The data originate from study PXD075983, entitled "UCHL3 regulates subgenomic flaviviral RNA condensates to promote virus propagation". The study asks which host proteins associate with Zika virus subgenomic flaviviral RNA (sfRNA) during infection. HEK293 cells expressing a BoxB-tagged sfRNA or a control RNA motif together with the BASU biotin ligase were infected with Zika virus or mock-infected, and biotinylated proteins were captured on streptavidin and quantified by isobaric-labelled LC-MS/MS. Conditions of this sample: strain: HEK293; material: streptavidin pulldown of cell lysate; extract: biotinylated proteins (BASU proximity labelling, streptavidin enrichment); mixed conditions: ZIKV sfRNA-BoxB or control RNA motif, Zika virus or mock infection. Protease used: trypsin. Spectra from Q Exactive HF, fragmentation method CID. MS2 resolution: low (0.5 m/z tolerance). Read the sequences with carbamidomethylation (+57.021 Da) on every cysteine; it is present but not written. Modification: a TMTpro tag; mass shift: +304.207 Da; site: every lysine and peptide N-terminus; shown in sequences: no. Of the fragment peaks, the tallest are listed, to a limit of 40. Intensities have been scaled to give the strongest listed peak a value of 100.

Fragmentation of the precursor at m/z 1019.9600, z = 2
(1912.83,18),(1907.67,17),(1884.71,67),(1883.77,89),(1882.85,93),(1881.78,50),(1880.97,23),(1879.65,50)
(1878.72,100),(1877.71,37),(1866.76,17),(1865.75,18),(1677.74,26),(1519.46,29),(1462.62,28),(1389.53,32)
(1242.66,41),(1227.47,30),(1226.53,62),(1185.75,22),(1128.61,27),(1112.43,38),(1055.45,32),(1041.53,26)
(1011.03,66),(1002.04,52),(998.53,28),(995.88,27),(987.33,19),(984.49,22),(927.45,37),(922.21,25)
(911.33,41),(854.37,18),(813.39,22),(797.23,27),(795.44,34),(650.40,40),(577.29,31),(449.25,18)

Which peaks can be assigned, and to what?
  577.29 y7+
  797.23 y9+ +GY
  854.37 y10+ +G
  911.33 y11+ +G
  998.53 y12+ +S
  1055.45 y13+ +G
  1112.43 y14+ +G
  1226.53 y16+ +GG
  1389.53 y17+ +Y
  1677.74 y21+
  449.25 b2+ +GS
  650.40 b5+ +GGS
  813.39 b6+ +Y
  927.45 b8+ +GG
  984.49 b9+ +G
  1041.53 b10+ +G
  1128.61 b11+ +S
  1242.66 b13+ +GG
  1462.62 b15+ +GY
  795.44 b6-H2O+
  1011.03 p-H2O++
  1227.47 y16+ 13C

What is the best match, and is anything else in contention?
  GSGGSYGGGGSGGGYGGGSGSR - secure

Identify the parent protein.
Keratin, type I cytoskeletal 9 (KRT9, P35527), residues 492 to 513.

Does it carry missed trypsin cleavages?
No missed cleavages.

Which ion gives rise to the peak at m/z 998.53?
It is y12+ at m/z 998.53: the last 12 residues (SGGGYGGGSGSR), charge 1+.

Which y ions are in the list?
y7, y9, y10, y11, y12, y13, y14, y16, y17 and y21.